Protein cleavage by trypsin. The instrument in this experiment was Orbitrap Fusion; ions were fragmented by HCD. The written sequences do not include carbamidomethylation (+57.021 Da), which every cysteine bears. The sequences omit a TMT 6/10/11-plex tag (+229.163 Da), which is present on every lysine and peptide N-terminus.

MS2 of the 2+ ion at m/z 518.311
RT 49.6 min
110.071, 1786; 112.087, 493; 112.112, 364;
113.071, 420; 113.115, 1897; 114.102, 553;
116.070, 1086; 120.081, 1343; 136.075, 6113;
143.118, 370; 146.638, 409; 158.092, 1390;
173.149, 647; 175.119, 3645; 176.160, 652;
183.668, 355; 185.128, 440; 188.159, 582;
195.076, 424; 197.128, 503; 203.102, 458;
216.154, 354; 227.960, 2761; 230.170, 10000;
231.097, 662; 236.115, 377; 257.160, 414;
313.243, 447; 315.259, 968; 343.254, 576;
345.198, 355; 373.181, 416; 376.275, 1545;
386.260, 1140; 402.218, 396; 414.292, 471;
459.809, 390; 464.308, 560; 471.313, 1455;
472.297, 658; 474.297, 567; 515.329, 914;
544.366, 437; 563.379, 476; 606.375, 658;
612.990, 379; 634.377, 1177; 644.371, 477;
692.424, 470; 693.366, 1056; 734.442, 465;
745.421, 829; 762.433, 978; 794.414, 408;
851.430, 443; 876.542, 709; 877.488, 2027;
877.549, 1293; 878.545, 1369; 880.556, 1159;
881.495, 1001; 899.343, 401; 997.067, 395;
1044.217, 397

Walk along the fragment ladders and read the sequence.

The 2+ precursor at m/z 518.311 corresponds to a neutral mass of 1034.607 Da.

The b ions, taken from the N-terminus, build up from a proton (1.007):
b1 343.254: +342.247 = L/I with the terminal +229.16
b2 414.292: +71.038 = A
b3 471.313: +57.021 = G
b4 634.377: +163.064 = Y
b5 762.433: +128.056 = Q
Remaining mass between the last b ion and MH+ - H2O: 255.17 = a gap consistent with R + V

So far the sequence reads LAGYQ(255.17 Da), with masses in place of the unread parts. I and L are not distinguished.

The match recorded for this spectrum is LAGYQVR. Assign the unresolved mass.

- VR: calculated 255.170, observed 255.17
Total: 1034.608 Da calculated, 1034.607 Da from the precursor.

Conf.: 0.95
Identified fragments: immonium R-NH3 = 112.087, immonium Y = 136.075, y1-NH3 = 158.092, y1 = 175.119, intact tag = 230.170, y2-NH3 = 257.160, a1 = 315.259, b1 = 343.254, b2 = 414.292, b3 = 471.313, b4 = 634.377, y6 = 693.366, a5 = 734.442, b5 = 762.433